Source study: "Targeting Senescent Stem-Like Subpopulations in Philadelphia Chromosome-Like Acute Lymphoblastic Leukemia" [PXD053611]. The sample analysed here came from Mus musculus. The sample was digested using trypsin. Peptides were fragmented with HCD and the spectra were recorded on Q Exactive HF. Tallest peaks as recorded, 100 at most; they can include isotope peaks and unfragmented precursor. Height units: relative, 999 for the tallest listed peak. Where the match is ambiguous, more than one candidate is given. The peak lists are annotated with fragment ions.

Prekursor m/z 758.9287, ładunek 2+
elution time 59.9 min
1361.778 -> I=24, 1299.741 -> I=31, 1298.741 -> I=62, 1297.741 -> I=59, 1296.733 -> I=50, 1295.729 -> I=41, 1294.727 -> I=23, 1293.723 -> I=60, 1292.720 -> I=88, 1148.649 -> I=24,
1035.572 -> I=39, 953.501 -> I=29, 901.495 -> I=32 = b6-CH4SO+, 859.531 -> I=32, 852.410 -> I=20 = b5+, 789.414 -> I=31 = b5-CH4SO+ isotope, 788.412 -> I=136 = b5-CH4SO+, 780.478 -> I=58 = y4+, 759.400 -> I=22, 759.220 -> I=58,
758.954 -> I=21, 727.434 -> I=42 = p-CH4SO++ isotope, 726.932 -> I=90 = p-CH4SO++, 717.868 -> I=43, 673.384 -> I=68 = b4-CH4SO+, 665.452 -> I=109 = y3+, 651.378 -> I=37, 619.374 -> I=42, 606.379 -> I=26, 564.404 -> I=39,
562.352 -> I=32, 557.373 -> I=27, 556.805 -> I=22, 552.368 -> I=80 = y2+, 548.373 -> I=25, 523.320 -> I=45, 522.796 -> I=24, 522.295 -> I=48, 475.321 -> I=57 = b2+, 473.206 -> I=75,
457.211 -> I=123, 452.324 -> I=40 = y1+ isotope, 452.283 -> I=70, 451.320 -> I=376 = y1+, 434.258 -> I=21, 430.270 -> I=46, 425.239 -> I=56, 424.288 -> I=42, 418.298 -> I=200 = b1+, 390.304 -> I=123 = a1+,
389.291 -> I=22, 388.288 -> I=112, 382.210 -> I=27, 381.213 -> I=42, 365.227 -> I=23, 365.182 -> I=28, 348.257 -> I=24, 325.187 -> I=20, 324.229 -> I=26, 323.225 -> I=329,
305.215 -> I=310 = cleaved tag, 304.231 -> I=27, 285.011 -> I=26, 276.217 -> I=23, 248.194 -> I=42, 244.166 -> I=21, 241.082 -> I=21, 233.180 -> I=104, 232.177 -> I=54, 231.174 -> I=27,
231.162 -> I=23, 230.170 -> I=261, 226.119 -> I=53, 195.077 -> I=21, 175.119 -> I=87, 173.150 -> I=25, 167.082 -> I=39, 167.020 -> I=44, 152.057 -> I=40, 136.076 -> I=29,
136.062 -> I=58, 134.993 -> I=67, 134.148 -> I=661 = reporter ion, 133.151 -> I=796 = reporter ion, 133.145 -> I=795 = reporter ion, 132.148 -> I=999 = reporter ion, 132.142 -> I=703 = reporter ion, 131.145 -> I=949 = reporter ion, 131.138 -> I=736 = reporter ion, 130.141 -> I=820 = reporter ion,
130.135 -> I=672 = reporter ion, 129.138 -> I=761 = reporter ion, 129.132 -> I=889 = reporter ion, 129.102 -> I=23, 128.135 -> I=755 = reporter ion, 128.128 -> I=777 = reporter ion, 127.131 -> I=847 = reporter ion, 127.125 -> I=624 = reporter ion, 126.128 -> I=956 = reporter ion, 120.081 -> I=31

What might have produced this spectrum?
  [+304.2071]-LGM[+15.9949]DDLTK[+304.2071] (prob. 0.99)